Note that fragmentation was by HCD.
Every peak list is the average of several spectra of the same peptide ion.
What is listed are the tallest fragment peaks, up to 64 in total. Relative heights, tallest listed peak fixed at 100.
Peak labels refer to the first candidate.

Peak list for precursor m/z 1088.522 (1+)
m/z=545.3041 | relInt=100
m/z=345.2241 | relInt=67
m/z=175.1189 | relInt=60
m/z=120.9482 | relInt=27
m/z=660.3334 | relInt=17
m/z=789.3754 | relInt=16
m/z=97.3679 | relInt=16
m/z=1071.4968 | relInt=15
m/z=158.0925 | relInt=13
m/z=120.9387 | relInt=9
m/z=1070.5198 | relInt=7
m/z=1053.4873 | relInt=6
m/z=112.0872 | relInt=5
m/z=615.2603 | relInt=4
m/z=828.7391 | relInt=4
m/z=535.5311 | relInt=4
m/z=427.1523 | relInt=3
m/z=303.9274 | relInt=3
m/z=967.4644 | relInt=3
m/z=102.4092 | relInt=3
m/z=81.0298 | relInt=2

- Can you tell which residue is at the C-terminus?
  Arginine (R)

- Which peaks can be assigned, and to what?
  175.1189 = y1+ +R, 345.2241 = y3+ +GL, 545.3041 = y5+ +AE, 660.3334 = y6+ +D, 789.3754 = y7+ +E, 615.2603 = b6+, 1070.5198 = precursor-H2O+, 1071.4968 = precursor-NH3+, 112.0872 = Imm-R-NH3

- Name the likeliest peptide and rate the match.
  GLEEDAEGLR
Match probability: 99%
Close rivals: n/a